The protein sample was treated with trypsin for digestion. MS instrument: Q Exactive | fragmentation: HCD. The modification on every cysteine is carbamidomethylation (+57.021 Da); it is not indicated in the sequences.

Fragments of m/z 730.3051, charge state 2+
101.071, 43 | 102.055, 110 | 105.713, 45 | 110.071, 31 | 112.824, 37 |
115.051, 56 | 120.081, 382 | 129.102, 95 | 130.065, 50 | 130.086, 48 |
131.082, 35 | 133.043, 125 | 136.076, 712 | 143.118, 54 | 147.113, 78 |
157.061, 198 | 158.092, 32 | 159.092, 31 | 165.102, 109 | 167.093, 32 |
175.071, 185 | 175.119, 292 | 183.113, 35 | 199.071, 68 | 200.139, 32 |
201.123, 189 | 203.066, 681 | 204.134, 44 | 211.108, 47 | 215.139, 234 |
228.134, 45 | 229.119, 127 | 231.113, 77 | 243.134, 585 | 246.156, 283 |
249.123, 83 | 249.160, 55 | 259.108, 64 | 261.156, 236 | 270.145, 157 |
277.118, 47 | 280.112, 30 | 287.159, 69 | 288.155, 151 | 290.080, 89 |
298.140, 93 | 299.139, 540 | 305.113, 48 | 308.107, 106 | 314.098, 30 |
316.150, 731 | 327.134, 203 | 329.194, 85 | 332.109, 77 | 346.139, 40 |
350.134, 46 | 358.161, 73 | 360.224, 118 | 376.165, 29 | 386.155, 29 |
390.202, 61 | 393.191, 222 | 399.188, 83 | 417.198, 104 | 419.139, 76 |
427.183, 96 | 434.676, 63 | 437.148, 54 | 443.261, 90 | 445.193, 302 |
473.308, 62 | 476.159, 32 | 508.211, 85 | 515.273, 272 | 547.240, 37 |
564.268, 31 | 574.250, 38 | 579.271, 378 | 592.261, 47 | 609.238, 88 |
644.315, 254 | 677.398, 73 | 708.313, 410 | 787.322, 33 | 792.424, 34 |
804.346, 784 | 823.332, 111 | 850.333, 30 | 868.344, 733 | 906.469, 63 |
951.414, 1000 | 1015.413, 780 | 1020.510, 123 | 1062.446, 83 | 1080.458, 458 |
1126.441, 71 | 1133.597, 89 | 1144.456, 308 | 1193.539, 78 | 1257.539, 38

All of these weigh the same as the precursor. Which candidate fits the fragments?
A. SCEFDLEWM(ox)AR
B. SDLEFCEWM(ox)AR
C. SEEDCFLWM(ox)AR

B; SDLEFCEWM(ox)AR.

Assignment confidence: 0.99
Identified fragments: y1+ = 175.119, y2+ = 246.156, y3+ = 393.191, y4+ = 579.271, y5+ = 708.313, y6+ = 868.344, y6++ = 434.676, y7+ = 1015.413, y7++ = 508.211, y8+ = 1144.456, y9+ = 1257.539, b2+ = 203.066, b3+ = 316.150, b4+ = 445.193, b5+ = 592.261, y1-NH3+ = 158.092, y3-CH4SO+ = 329.194, y3-NH3+ = 376.165, y4-CH4SO+ = 515.273, y5-CH4SO+ = 644.315, y6-CH4SO+ = 804.346, y6-H2O+ = 850.333, y7-CH4SO+ = 951.414, y8-CH4SO+ = 1080.458, y8-H2O+ = 1126.441, y9-CH4SO+ = 1193.539, b3-H2O+ = 298.140, b4-H2O+ = 427.183, b5-H2O+ = 574.250, a2+ = 175.071, a3+ = 288.155, a4+ = 417.198, a5+ = 564.268, int(DLE) = 358.161, int(LEF) = 390.202, int(EFC-H2O) = 419.139, int(EFC) = 437.148, int(CEW) = 476.159, immonium E = 102.055, immonium F = 120.081, immonium C(cam) = 133.043, immonium W = 159.092